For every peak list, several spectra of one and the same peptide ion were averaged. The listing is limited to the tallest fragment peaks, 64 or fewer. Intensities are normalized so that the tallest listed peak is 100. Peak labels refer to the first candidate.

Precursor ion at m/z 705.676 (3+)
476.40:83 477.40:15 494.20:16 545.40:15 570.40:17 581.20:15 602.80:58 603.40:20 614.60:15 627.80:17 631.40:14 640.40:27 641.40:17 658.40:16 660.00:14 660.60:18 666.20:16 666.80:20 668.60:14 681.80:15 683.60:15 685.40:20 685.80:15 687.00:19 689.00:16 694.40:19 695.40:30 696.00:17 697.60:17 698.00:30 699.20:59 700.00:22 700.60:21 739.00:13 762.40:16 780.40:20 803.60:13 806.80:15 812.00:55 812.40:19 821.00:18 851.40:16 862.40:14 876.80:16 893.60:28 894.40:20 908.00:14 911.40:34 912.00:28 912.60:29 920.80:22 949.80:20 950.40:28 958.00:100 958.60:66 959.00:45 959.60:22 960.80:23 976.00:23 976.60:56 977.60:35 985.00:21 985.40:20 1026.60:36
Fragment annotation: 476.40 is y4, 976.60 is y9, 545.40 is y10^2, 602.80 is y11^2, 812.00 is y15^2, 876.80 is y16^2, 958.00 is y17^2, 640.40 is b5, 1026.60 is b9, 570.40 is b10^2, 920.80 is b17^2, 911.40 is b8 or b17-18^2, 477.40 is y4 iso1, 977.60 is y9 iso1
Suggested sequence: SIYEFSAIDIDGNDVSLEK [very high]
PTMs: none
Theoretical neutral mass: 2114.0055 Da
Explained intensity: 35%
Cleavages seen: 9 of 18

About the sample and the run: Organism(s): Danio rerio. Peptide fragmentation: CID. Fragment tolerance: 0.5 m/z.